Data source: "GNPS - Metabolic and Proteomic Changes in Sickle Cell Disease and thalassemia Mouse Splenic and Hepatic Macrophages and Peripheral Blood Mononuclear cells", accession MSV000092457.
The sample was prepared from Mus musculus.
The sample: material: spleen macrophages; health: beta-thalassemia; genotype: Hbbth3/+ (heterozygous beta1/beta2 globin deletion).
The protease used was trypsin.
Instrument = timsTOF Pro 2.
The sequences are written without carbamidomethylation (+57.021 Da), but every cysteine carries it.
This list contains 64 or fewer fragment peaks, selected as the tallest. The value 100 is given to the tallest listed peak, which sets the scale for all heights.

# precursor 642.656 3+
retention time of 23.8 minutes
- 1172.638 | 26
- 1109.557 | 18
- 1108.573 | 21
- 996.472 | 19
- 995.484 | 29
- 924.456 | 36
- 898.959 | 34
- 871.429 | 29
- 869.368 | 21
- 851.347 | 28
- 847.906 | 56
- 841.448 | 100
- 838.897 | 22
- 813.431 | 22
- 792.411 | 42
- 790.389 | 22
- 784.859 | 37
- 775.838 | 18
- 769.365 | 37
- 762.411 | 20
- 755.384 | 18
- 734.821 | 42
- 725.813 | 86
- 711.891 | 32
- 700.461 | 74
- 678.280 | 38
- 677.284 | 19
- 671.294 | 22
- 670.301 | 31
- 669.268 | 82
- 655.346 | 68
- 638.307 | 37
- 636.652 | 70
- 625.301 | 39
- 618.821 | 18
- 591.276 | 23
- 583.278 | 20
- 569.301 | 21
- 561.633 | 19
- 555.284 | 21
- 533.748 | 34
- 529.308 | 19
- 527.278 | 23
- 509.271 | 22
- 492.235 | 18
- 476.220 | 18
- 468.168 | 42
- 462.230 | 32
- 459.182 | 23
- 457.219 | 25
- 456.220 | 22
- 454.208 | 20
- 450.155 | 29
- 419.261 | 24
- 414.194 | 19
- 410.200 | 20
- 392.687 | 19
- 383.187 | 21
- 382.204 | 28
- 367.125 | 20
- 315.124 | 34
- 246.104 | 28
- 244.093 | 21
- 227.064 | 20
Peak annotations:
- y6+, 700.461
- y7++ +H, 419.261
- y9++ +GY, 529.308
- y10+ +D, 1172.638
- y11++ +H, 655.346
- y12++ +L, 711.891
- y13++ +T, 762.411
- y15++ +GT, 841.448
- y16++ +D, 898.959
- b8+, 869.368
- b12++, 678.280
- b13++ +L, 734.821
- b2-H2O+, 227.064
- b8-H2O+, 851.347
- b12-H2O++, 669.268
- b13-H2O++, 725.813
- precursor-H2O+++, 636.652
Best hit: EDGTTLHDGYHELVVLK
Estimated confidence: firm
Other candidates: n/a
Formula: C85H132N22O29
Calculated mass: 1924.9531 Da
Cleavages seen: 11 of 16
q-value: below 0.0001
Source protein: Dedicator of cytokinesis protein 2 (Dock2, Q8C3J5)
Position in protein: 537-553
Taxon: Mus musculus
Observed mass: 1924.946 Da
Residues the ladder does not order: G3-T4, G9-Y10, V14-K17